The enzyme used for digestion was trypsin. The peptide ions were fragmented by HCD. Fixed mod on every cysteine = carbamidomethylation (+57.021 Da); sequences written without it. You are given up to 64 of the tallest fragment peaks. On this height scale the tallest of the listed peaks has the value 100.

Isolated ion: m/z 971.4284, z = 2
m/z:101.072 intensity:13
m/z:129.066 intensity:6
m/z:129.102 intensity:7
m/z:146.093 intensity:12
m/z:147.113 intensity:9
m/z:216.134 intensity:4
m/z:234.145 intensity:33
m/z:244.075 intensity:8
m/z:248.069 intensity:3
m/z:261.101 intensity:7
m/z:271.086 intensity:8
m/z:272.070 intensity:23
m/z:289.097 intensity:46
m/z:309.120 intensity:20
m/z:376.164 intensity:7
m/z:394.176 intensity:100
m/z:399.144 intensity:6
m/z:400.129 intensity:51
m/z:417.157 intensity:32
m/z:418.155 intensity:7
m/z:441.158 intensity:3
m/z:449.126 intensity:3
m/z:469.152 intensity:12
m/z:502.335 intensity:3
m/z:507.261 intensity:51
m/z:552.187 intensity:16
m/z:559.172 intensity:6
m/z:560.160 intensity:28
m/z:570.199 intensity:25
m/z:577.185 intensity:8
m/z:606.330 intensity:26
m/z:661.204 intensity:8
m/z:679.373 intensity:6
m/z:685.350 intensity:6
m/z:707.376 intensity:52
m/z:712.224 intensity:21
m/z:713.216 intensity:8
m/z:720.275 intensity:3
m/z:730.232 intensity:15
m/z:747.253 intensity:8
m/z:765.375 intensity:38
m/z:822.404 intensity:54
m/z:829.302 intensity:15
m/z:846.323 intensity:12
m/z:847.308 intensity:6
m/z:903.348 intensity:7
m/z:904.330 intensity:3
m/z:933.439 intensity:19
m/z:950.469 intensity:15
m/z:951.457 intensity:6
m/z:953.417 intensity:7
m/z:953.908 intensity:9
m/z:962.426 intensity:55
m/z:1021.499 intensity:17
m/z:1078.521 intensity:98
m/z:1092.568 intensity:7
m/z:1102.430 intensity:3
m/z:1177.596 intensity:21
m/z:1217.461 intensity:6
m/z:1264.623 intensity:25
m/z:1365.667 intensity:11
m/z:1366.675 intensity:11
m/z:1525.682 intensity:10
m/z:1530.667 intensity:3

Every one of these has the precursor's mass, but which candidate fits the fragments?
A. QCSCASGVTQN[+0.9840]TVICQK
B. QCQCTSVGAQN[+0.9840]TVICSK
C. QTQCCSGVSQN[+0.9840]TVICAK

It is B, QCQCTSVGAQN[+0.9840]TVICSK. Matched ions (b and y): 2 for A, 16 for B and 4 for C.

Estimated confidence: very high
Fragment annotation:
- 147.113: y1
- 234.145: y2
- 394.176: y3
- 507.261: y4
- 606.330: y5
- 707.376: y6
- 822.404: y7
- 950.469: y8
- 1021.499: y9
- 1078.521: y10
- 1177.596: y11
- 1264.623: y12
- 1365.667: y13
- 289.097: b2
- 417.157: b3
- 577.185: b4
- 129.102: y1-H2O
- 216.134: y2-H2O
- 376.164: y3-H2O
- 933.439: y8-NH3
- 271.086: b2-H2O
- 272.070: b2-NH3
- 399.144: b3-H2O
- 400.129: b3-NH3
- 559.172: b4-H2O
- 560.160: b4-NH3
- 661.204: b5-NH3
- 747.253: b6-H2O
- 846.323: b7-H2O
- 847.308: b7-NH3
- 903.348: b8-H2O
- 904.330: b8-NH3
- 1217.461: b11-H2O
- 1530.667: b14-H2O
- 101.072: a1
- 261.101: a2
- 962.426: parent-H2O++
- 129.066: internal-GA
- 248.069: internal-CS
- 449.126: internal-CQC
- 1366.675: y13 isotope